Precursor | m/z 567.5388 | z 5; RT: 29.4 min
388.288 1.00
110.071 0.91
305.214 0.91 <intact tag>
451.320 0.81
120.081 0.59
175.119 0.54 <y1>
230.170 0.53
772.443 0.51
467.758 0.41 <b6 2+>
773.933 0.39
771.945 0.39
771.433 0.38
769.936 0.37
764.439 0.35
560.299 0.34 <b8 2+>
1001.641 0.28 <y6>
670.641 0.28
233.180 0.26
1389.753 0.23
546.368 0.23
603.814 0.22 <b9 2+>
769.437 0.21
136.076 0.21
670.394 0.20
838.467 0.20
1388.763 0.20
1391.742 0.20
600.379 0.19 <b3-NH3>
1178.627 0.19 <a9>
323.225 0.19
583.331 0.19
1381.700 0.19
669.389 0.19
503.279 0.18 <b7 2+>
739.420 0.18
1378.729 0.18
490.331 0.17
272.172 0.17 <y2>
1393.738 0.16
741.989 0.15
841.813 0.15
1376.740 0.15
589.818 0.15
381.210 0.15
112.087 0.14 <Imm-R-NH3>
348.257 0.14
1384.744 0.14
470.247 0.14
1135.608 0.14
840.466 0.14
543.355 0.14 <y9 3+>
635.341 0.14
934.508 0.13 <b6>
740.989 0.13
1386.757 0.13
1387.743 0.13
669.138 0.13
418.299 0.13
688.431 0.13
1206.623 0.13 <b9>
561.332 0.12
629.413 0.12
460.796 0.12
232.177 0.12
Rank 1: [TMTpro]-RVGMADANSPPK[TMTpro]PLSK[TMTpro]PR (90%)
PTMs: a TMTpro tag on the N-terminus, a TMTpro tag on K12 and a TMTpro tag on K16
Elemental formula: C106[13C]21H216N30[15N]6O33S
Share of listed intensity explained: 24%
Backbone bonds with an ion: 7 of 17
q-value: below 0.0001
Protein: DNA (cytosine-5)-methyltransferase 1 (DNMT1, P26358)
Organism: Homo sapiens
Neutral mass: 2832.658 Da
Residues the ladder does not order: R1-D6, P10-K12, P13-K16

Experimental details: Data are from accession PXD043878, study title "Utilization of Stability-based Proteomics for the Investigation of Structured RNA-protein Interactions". The sample derives from Homo sapiens. Conditions of this sample: strain: LNCaP; material: nuclear lysate. Enzyme: trypsin. Measured on Orbitrap Exploris 480 (HCD).